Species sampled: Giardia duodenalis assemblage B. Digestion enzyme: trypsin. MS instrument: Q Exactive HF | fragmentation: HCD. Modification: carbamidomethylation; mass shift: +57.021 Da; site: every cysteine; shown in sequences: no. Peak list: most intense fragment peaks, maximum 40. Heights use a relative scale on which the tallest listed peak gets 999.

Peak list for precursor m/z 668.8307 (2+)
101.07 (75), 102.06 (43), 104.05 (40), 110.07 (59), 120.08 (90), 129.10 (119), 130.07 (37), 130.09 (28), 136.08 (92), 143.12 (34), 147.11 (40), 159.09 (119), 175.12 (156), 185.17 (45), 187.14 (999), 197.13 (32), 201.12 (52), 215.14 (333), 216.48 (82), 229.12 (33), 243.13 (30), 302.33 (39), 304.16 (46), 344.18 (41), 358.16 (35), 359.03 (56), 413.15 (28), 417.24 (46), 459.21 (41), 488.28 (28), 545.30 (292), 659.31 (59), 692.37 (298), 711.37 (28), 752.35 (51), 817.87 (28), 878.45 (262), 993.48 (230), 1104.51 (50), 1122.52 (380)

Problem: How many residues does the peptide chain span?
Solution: Length: 11 residues.

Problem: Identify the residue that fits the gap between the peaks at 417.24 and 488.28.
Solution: Taking the difference yields 71.04, in agreement with alanine (A), residue mass 71.04.

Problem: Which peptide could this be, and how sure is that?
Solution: TLEDWFGAIER (secure, 99%)

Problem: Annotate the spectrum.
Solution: 102.06 Imm-E, 120.08 Imm-F, 159.09 Imm-W, 175.12 y1, 187.14 a2, 197.13 b2-H2O, 215.14 b2, 243.13 LE internal, 304.16 y2, 344.18 b3, 358.16 LED internal, 417.24 y3, 459.21 b4, 488.28 y4, 545.30 y5, 692.37 y6, 878.45 y7, 993.48 y8, 1104.51 y9-H2O, 1122.52 y9